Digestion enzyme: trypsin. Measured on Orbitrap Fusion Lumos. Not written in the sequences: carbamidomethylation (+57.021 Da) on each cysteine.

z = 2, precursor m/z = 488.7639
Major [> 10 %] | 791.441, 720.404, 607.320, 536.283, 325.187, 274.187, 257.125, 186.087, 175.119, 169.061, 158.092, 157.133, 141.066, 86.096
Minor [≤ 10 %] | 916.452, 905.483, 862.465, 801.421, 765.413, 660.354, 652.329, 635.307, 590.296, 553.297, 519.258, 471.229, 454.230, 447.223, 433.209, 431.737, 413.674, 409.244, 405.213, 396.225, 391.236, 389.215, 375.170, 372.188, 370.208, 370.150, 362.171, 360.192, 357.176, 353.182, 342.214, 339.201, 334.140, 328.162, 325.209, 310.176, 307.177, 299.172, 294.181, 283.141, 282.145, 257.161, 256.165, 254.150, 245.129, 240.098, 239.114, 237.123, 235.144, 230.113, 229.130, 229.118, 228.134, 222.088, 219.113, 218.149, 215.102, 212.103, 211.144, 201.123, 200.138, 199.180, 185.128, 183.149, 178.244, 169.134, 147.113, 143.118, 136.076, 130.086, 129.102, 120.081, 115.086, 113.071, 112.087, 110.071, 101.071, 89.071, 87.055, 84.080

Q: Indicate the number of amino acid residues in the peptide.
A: It has 9 residues.

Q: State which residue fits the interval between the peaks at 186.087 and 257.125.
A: The interval measures 71.038 and matches alanine (A), residue mass 71.037.

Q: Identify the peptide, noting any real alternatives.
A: ANAIAFDVR
Reliability: 99%

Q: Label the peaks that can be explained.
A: y1 at 175.119 | y2 at 274.187 | y3 at 389.215 | y4 at 536.283 | y5 at 607.320 | y6 at 720.404 | y7 at 791.441 | y7^2 at 396.225 | y8 at 905.483 | b2 at 186.087 | b3 at 257.125 | b4 at 370.208 | y2-17 at 257.161 | y3-17 at 372.188 | y4-17 at 519.258 | y5-17 at 590.296 | b2-17 at 169.061 | b3-18 at 239.114 | b3-17 at 240.098 | b4-17 at 353.182 | a2 at 158.092 | a3 at 229.130 | a4 at 342.214 | internal AI-28 at 157.133 | internal AI at 185.128 | internal DV at 215.102 | internal AF at 219.113 | internal AIA at 256.165 | internal NAI at 299.172 | internal AFD at 334.140 | internal FDV at 362.171 | internal AFDV at 433.209 | internal IAFD at 447.223 | Imm-L/I at 86.096 | Imm-N at 87.055 | Imm-R-17 at 112.087 | Imm-F at 120.081